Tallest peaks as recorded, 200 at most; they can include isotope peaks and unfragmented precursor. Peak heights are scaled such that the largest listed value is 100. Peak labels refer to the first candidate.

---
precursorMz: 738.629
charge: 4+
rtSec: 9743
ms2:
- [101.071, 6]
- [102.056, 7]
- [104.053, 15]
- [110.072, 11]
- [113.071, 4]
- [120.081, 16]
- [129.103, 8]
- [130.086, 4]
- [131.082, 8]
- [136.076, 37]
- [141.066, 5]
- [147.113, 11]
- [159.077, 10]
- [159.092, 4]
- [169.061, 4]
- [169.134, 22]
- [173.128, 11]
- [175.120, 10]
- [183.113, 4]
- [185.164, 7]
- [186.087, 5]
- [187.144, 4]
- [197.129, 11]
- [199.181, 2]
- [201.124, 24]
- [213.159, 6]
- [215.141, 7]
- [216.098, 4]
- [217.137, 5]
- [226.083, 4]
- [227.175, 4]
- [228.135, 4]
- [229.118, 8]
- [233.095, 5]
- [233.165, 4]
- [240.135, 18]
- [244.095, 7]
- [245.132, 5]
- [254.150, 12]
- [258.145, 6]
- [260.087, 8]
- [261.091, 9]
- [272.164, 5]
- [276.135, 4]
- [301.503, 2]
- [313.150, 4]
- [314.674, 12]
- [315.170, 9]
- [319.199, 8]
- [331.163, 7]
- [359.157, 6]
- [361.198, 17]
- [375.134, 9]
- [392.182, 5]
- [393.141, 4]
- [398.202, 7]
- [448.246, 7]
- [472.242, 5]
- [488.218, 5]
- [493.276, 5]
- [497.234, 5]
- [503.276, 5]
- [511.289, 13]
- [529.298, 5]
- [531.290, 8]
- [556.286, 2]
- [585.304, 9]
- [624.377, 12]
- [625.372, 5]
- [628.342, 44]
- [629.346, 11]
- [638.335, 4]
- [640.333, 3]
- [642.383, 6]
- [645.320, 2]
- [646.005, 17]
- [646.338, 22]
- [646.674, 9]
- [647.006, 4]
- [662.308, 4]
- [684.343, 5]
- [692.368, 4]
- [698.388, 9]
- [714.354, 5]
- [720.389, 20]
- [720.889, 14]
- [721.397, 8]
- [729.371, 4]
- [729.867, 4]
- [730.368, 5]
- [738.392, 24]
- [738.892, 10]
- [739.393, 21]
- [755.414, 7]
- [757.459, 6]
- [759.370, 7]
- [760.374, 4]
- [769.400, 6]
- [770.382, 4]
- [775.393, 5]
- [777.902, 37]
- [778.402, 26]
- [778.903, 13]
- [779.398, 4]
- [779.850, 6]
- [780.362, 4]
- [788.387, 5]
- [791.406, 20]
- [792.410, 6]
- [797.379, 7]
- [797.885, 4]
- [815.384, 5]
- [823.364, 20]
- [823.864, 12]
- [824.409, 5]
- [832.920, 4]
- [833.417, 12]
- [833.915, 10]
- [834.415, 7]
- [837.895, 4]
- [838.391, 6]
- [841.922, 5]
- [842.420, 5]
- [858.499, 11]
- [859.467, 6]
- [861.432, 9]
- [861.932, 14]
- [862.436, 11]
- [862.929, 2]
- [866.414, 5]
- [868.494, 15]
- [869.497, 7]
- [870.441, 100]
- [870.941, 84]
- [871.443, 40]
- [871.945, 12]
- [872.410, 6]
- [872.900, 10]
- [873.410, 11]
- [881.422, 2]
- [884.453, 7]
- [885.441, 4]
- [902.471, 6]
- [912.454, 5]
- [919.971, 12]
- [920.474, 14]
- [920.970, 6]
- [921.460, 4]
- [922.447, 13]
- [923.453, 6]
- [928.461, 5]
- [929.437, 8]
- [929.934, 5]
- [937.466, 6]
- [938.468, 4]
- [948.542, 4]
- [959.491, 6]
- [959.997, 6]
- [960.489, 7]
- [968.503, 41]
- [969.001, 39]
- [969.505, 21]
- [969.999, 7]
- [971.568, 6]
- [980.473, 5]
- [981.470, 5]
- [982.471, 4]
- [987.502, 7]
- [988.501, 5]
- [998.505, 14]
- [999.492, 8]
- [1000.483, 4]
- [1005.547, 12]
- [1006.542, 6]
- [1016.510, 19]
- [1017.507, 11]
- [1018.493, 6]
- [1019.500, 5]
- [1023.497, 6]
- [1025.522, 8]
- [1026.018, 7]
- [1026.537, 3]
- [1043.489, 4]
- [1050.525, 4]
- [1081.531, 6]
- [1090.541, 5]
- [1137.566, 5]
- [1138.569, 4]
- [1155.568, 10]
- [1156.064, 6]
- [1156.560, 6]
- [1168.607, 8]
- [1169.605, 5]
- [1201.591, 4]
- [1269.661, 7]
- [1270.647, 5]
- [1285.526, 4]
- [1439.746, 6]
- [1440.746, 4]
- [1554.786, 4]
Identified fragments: [(147.113, "y1 +K"), (319.199, "y3 +TA"), (448.246, "y4 +E"), (585.304, "y5 +H"), (698.388, "y6 +L"), (868.494, "y8 +GL"), (1005.547, "y9 +H"), (503.276, "y9^2"), (1168.607, "y10 +Y"), (1439.746, "y13 +GLT"), (720.389, "y13^2"), (1554.786, "y14 +N[Deamidated]"), (777.902, "y14^2"), (841.922, "y15^2 +Q"), (870.441, "y16^2 +G"), (919.971, "y17^2 +V"), (968.503, "y18^2 +P"), (646.005, "y18^3"), (1025.522, "y19^2 +N"), (1155.568, "y21^2 +ME"), (159.077, "b2 +GT"), (258.145, "b3 +V"), (315.170, "b4 +G"), (529.298, "b6 +TL"), (642.383, "b7 +L"), (902.471, "b9 +ME"), (1016.510, "b10 +N"), (1269.661, "b13 +PVG"), (129.103, "y1-H2O"), (130.086, "y1-NH3"), (201.124, "y2-NH3"), (769.400, "y14-NH3^2"), (832.920, "y15-H2O^2"), (833.417, "y15-NH3^2"), (861.432, "y16-H2O^2"), (861.932, "y16-NH3^2"), (959.491, "y18-H2O^2"), (1081.531, "y20-NH3^2"), (141.066, "b2-H2O"), (240.135, "b3-H2O"), (398.202, "b5-H2O"), (511.289, "b6-H2O"), (624.377, "b7-H2O"), (755.414, "b8-H2O"), (884.453, "b9-H2O"), (998.505, "b10-H2O"), (999.492, "b10-NH3"), (131.082, "a2"), (169.134, "PV-CO internal"), (186.087, "GQ internal"), (187.144, "TL-CO internal"), (197.129, "PV internal"), (199.181, "LL-CO internal"), (215.141, "TL internal"), (216.098, "EN-CO internal"), (217.137, "LM-CO internal"), (226.083, "EN-H2O internal"), (227.175, "LL internal"), (233.095, "ME-CO internal"), (244.095, "EN internal"), (245.132, "LM internal"), (254.150, "PVG internal"), (261.091, "ME internal"), (375.134, "MEN internal"), (488.218, "LMEN internal"), (493.276, "LLHE internal"), (497.234, "PVGQN[Deamidated] internal"), (101.071, "Q immonium"), (102.056, "E immonium"), (104.053, "M immonium"), (110.072, "H immonium"), (136.076, "Y immonium"), (646.338, "y18^3 13C"), (646.674, "y18^3 13C2"), (647.006, "y18^3 13C3"), (720.889, "y13^2 13C"), (721.397, "y13^2 13C2"), (778.402, "y14^2 13C"), (778.903, "y14^2 13C2"), (779.398, "y14^2 13C3"), (833.915, "y15-NH3^2 13C"), (834.415, "y15-NH3^2 13C2"), (842.420, "y15^2 13C"), (862.436, "y16-NH3^2 13C"), (869.497, "y8 13C"), (870.941, "y16^2 13C"), (871.443, "y16^2 13C2"), (871.945, "y16^2 13C3"), (920.474, "y17^2 13C"), (920.970, "y17^2 13C2"), (959.997, "y18-H2O^2 13C"), (969.001, "y18^2 13C"), (969.505, "y18^2 13C2"), (969.999, "y18^2 13C3"), (1006.542, "y9 13C"), (1017.507, "b10 13C"), (1026.018, "y19^2 13C"), (1156.064, "y21^2 13C"), (1156.560, "y21^2 13C2"), (1169.605, "y10 13C"), (1440.746, "y13 13C")]
Likeliest peptide: GTVGTLLMENPVGQN[Deamidated]GLTYHGLLHETAK [0.98]
Molecular formula: C129H207N35O42S
Theoretical neutral mass: 2950.4859 Da
Matched intensity: 64%
Bond coverage: 20 of 27
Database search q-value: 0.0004
Protein match: Isoleucine--tRNA ligase, cytoplasmic (IARS, A0A8V1AAK5)
Species: Gallus gallus

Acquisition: Sample details: organism: Gallus gallus; fraction: high-pH fraction 7. Cleaved with trypsin. The instrument was Q Exactive, and the fragmentation method was HCD.